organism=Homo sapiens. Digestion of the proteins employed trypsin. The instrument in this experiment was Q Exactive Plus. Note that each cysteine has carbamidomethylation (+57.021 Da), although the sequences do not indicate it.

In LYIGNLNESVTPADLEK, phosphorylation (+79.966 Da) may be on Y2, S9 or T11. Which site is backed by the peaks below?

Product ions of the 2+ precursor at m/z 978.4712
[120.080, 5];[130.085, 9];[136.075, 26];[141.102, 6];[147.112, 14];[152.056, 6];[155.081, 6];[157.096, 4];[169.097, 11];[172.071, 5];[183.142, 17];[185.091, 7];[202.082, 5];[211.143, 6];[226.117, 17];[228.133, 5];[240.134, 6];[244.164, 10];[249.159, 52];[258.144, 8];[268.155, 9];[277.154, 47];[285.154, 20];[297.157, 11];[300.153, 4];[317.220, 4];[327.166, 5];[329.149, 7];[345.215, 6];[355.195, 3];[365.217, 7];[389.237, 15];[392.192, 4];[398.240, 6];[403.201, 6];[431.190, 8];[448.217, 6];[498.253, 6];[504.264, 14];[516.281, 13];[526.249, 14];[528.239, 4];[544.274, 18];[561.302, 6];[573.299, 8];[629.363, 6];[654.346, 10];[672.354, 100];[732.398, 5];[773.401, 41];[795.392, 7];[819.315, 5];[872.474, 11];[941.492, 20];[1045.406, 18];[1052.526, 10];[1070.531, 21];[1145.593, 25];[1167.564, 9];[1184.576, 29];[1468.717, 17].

Judged by y7 at 773.401 and y8 at 872.474, the fit is to S9 and not to T11. Placement on S9 fits b2 at 277.154 and b5 at 561.302; placement on Y2 does not. The location is S9: LYIGNLNES[Phospho]VTPADLEK.

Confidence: high, 99%
Fragment ions: 130.09 = y1-NH3 | 136.08 = imm(Y) | 141.10 = internal PA-CO | 147.11 = y1 | 169.10 = internal PA | 172.07 = internal GN | 228.13 = internal NL | 249.16 = a2 | 258.14 = y2-H2O | 277.15 = b2 | 285.15 = internal IGN | 300.15 = internal ADL | 389.24 = y3 | 398.24 = internal IGNL | 448.22 = internal YIGN | 504.26 = y4 | 526.25 = internal PADLE | 544.27 = b5-NH3 | 561.30 = b5 | 654.35 = y6-H2O | 672.35 = y6 | 773.40 = y7 | 872.47 = y8 | 941.49 = y9-H3PO4 | 1070.53 = y10-H3PO4 | 1184.58 = y11-H3PO4 | 1468.72 = y14-H3PO4